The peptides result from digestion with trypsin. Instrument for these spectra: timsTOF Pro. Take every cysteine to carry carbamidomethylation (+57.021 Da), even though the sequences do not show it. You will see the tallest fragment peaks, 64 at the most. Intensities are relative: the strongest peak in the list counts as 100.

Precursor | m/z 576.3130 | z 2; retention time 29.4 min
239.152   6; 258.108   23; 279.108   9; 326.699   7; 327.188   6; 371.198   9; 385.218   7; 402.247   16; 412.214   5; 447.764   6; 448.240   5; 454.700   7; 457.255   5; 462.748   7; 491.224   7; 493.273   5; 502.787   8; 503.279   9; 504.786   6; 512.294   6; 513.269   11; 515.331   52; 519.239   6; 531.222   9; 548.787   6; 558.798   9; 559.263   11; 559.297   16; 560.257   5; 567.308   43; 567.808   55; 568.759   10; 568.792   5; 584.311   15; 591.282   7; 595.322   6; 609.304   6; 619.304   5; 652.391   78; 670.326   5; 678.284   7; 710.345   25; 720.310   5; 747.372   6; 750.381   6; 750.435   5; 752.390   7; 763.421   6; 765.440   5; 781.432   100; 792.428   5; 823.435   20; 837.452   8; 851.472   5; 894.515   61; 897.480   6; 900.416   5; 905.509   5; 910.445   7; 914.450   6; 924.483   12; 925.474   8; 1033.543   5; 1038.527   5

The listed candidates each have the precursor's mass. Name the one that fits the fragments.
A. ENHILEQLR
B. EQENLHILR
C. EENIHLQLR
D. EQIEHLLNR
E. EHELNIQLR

The answer is EQIEHLLNR, option D. Match counts for b and y ions: 0 for A, 3 for B, 0 for C, 10 for D and 0 for E.

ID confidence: 99%
Explained peaks:
  402.247 y3
  515.331 y4
  652.391 y5
  326.699 y5++
  781.432 y6
  894.515 y7
  447.764 y7++
  258.108 b2
  371.198 b3
  750.381 b6
  385.218 y3-NH3
  763.421 y6-H2O
  502.787 y8-H2O++
  503.279 y8-NH3++
  567.308 parent-H2O++
  567.808 parent-NH3++